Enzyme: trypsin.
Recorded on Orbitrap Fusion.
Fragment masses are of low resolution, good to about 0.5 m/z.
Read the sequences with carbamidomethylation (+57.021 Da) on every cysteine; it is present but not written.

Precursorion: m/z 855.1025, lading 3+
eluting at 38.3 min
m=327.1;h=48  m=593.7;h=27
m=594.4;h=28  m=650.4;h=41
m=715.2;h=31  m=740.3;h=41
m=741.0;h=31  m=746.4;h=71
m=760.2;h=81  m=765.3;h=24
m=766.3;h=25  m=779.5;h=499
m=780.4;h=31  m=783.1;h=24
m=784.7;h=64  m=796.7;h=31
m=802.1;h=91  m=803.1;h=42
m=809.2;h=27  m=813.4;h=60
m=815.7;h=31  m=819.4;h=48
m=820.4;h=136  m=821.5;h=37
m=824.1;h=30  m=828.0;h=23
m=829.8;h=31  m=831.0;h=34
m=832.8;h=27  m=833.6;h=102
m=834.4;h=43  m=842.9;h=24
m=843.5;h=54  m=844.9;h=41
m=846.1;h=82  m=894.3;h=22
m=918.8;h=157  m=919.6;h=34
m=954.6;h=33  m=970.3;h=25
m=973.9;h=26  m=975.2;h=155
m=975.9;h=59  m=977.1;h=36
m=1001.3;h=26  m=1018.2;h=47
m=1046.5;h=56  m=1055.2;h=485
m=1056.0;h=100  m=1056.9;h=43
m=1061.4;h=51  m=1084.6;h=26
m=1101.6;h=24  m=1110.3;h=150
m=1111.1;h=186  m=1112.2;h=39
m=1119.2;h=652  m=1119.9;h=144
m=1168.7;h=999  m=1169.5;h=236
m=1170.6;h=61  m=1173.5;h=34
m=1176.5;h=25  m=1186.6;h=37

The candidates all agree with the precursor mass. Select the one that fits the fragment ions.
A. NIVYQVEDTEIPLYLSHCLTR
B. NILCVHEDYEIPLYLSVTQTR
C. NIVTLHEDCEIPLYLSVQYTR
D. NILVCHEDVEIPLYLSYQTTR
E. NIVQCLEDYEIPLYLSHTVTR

Answer E: NIVQCLEDYEIPLYLSHTVTR.

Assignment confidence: 99%
Explained peaks: y(19)^2 1168.7, y(18)^2 1119.2, y(19)^3 779.5, y(17)^2 1055.2, y(15)^2 918.8, y(16)^2 975.2, y(18)-H2O^2 1110.3, y(7) 813.4, b(3) 327.1, y(10) 1186.6